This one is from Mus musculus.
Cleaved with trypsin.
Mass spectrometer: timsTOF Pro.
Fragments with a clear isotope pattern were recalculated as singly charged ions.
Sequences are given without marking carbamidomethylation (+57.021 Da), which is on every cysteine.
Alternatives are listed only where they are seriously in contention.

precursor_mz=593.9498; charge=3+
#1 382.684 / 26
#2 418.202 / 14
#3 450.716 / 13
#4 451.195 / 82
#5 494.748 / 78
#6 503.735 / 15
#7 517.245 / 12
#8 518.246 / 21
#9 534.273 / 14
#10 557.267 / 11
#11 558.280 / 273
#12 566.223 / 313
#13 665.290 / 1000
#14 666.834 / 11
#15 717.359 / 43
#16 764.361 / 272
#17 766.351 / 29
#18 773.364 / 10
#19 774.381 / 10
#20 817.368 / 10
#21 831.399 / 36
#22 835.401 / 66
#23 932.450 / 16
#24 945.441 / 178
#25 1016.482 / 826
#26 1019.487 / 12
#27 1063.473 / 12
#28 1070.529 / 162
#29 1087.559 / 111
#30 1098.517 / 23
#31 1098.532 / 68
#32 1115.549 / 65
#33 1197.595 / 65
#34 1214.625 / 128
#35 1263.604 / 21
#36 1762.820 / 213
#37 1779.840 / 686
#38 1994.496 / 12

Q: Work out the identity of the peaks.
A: y(7)++ at 382.684 | y(8)++ at 418.202 | y(4) at 451.195 | y(10)++ at 503.735 | b(4) at 517.245 | b(10)++ at 558.280 | y(5) at 566.223 | y(6) at 665.290 | b(5) at 717.359 | y(7) at 764.361 | b(6) at 774.381 | b(15)++ at 817.368 | b(7) at 831.399 | y(8) at 835.401 | b(8) at 945.441 | b(9) at 1016.482 | y(11) at 1063.473 | a(10) at 1087.559 | b(10)-NH3 at 1098.532 | b(10) at 1115.549 | b(11)-NH3 at 1197.595 | b(11) at 1214.625 | y(12) at 1263.604 | precursor at 1779.840

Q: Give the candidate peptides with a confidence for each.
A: KDICK[Lactyl]GGNAVVDGCSK, highly likely